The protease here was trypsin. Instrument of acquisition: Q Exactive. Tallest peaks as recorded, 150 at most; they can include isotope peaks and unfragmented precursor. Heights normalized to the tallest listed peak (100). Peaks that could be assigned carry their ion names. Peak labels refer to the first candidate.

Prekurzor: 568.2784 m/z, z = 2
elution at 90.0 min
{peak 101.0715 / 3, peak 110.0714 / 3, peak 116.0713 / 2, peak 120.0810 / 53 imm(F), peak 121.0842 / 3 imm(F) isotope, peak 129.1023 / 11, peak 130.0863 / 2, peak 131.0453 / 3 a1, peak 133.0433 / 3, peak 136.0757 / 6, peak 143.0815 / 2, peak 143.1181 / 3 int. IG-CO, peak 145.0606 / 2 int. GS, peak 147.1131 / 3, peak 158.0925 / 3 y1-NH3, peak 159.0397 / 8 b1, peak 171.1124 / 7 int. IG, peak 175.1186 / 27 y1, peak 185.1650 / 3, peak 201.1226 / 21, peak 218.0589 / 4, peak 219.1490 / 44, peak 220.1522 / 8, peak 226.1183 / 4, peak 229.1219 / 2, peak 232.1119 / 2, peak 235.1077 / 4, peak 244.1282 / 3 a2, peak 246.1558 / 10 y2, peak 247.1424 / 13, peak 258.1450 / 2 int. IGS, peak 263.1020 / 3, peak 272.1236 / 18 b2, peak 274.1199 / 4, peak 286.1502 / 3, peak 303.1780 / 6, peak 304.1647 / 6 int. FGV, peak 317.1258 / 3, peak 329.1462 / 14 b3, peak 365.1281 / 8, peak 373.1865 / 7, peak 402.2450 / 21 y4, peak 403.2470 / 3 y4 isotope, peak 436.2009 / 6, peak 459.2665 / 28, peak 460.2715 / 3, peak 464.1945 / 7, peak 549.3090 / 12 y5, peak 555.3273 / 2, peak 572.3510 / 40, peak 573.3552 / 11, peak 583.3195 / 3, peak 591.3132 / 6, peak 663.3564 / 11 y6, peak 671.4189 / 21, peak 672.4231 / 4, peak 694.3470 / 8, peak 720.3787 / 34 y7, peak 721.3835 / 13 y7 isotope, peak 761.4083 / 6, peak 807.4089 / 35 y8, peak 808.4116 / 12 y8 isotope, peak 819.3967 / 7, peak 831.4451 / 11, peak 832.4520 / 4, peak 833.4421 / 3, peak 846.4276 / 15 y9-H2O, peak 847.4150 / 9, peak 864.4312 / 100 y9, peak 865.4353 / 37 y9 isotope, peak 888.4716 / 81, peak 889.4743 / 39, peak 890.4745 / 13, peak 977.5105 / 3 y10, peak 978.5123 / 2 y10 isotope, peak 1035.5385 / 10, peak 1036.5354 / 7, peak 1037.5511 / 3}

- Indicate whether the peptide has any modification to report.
  The answer is yes: carbamylation on the N-terminus.

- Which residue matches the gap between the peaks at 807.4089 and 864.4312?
  Gap 57.0223: glycine (G), residue mass 57.0215.

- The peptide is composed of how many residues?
  11 amino acid residues.

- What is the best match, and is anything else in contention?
    (+43.01)-DIGSGNFGVAR	probable

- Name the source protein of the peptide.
  non-specific serine/threonine protein kinase (SHCRBa_029_M13_F_230, A0A059PZJ7, Saccharum hybrid), residues 33 to 43 (other genes whose proteins hold it: 3).

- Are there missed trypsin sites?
  There are none.

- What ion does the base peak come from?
  At m/z 864.4312: y9, corresponding to the last 9 residues (GSGNFGVAR), charge 1+.